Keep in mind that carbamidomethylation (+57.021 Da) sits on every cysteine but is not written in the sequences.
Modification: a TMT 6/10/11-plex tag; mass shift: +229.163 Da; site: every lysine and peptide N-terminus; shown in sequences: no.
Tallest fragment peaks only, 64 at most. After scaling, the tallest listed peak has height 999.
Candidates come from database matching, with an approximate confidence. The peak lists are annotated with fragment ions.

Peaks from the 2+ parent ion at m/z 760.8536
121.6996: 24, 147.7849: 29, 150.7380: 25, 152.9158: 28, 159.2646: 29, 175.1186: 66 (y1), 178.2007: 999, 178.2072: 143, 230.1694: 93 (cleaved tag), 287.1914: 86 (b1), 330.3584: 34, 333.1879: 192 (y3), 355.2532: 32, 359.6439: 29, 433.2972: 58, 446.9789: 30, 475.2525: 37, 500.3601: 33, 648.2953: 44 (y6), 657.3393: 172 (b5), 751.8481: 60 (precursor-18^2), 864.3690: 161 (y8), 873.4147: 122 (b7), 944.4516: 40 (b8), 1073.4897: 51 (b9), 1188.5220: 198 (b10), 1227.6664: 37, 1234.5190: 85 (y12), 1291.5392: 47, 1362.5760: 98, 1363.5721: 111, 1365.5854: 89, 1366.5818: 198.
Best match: GPASDSEAEDASR
Estimated confidence: 0.99
Not ruled out: -
Molecular formula: C57[13C]4H98N17[15N]O27
Precursor mass error: -1.8 ppm
Backbone bonds with an ion: 7 of 12
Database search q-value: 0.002
Source protein: Protein IWS1 homolog (Iws1, Q8C1D8)
Protein positions: 258-270
Organism: Mus musculus
Stretches of unproven order: P2-D5, S6-E7, A11-S12

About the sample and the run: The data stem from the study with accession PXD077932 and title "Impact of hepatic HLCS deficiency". Derived from Mus musculus. Sample conditions: run type: fraction series; material: liver; genotype: Hlcs floxed; time: 24 h fasted; tmt mix: eGFP-injected control and iCre-injected Hlcs liver knockout; fraction: 23. The peptides result from digestion with trypsin. Fragmentation: HCD; instrument: Orbitrap Fusion Lumos.